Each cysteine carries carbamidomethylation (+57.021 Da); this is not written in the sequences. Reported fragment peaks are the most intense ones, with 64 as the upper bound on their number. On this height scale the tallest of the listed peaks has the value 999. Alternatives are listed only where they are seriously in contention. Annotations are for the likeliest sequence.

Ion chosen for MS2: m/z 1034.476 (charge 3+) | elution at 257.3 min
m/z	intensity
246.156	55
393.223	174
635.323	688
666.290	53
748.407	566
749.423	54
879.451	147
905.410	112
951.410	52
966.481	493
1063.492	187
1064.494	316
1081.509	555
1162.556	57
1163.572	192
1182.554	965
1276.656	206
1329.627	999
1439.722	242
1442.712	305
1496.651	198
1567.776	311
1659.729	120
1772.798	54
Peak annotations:
y2	246.156
y3	393.223
y5	635.323
y6	748.407
y7	879.451
y8	966.481
y9	1081.509
y10	1182.554
y11	1329.627
y12	1442.712
b9	905.410
b16	1496.651
b17	1659.729
b18	1772.798
y9-H2O	1063.492
y9-NH3	1064.494
b15-H2O²⁺	666.290
Top candidate: KDGSTSSLEGN[Deamidated]GGASFYLFTDSMINQFAR, moderate
Neutral mass: 3100.406 Da

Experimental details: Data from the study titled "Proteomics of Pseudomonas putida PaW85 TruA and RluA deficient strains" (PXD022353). Taxon: Pseudomonas putida KT2440. The sample: strain: PaW85 (KT2440 isogenic); material: whole cells; genotype: rluA deletion; medium: M9 glucose + casamino acids; time: mid-log phase. Digest: trypsin. Spectrometer: LTQ Orbitrap XL.